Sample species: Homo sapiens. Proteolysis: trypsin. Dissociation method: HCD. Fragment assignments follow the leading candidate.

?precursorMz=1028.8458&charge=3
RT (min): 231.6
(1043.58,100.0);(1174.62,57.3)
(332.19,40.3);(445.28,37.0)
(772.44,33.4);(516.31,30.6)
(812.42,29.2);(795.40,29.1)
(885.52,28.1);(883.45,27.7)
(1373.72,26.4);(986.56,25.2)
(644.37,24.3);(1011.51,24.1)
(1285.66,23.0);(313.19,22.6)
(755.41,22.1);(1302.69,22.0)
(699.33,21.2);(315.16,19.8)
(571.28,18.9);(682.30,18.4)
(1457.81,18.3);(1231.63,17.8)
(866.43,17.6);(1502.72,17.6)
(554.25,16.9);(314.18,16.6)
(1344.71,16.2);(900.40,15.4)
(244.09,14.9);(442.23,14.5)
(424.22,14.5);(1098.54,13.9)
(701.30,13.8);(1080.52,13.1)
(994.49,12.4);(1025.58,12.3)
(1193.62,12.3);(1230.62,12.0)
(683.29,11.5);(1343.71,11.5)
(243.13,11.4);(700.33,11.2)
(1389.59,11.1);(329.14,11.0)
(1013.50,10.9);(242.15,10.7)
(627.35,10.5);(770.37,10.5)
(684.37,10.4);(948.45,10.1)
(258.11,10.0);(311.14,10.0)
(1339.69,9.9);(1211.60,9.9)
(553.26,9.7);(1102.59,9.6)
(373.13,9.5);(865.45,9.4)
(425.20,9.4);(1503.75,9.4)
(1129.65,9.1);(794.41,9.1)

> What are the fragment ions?
332.19 [y3] | 445.28 [y4] | 516.31 [y5] | 644.37 [y6] | 772.44 [y7] | 885.52 [y8] | 986.56 [y9] | 1043.58 [y10] | 1174.62 [y11] | 1302.69 [y12] | 1373.72 [y13] | 1193.62 [y22++] | 313.19 [b3] | 442.23 [b4] | 571.28 [b5] | 699.33 [b6] | 812.42 [b7] | 883.45 [b8] | 1011.51 [b9] | 1098.54 [b10] | 1339.69 [b12] | 314.18 [y3-H2O] | 315.16 [y3-NH3] | 627.35 [y6-NH3] | 755.41 [y7-NH3] | 1025.58 [y10-H2O] | 1285.66 [y12-NH3] | 424.22 [b4-H2O] | 425.20 [b4-NH3] | 553.26 [b5-H2O] | 554.25 [b5-NH3] | 682.30 [b6-NH3] | 794.41 [b7-H2O] | 795.40 [b7-NH3] | 865.45 [b8-H2O] | 866.43 [b8-NH3] | 994.49 [b9-NH3] | 1080.52 [b10-H2O] | 242.15 [internal QL] | 243.13 [internal LE] | 244.09 [internal QD] | 258.11 [internal EQ] | 311.14 [internal QEA-H2O] | 329.14 [internal QEA] | 373.13 [internal DQE]

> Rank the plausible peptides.
QALEEQLAQSLQDQEAQMGTLQQALQGK [99%]

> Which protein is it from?
Ciliary rootlet coiled-coil protein 2 (CROCC2, H7BZ55), residues 729 to 756.

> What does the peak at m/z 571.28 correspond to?
At m/z 571.28: b5, corresponding to the first 5 residues (QALEE), charge 1+.